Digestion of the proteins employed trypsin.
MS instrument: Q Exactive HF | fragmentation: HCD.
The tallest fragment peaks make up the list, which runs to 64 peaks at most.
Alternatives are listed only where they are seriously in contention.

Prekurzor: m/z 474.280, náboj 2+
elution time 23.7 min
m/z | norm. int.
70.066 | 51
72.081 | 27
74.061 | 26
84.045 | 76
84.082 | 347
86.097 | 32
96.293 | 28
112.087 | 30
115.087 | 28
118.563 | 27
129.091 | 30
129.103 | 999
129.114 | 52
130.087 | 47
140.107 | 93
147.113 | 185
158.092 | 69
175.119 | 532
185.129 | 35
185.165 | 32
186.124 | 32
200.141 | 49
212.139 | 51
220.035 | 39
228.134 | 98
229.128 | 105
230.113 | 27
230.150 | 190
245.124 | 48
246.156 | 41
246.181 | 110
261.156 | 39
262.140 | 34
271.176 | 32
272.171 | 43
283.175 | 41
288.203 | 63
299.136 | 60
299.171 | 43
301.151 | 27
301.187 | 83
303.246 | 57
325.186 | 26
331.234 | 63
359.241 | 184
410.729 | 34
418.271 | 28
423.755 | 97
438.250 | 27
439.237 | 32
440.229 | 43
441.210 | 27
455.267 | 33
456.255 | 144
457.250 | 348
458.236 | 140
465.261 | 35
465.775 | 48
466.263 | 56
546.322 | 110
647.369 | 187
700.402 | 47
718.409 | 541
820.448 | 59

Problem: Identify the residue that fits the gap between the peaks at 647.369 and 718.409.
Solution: It works out to 71.040, which fits alanine (A) (residue mass 71.037).

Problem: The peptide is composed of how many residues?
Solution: The peptide is 9 residues long.

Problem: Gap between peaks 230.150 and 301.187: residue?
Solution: Gap: 71.037 | Match: alanine (A) | Residue mass: 71.037

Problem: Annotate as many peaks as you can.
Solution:
147.113,y1 +K
331.234,y2 +K[Propionyl]
546.322,y5 +GAS
647.369,y6 +T
718.409,y7 +A
423.755,y8^2 +K
230.150,b2 +TK
301.187,b3 +A
129.103,y1-H2O
130.087,y1-NH3
700.402,y7-H2O
212.139,b2-H2O
283.175,b3-H2O
74.061,a1
230.113,int. ATG
301.151,int. ATGA
84.082,K-NH3 immonium

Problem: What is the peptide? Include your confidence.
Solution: {"TKATGASK[Propionyl]K": 0.90}

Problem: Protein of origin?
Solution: Histone H1.1 (H1-1, Q02539), residues 130 to 138.

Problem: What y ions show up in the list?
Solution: y1, y2, y5, y6, y7 and y8.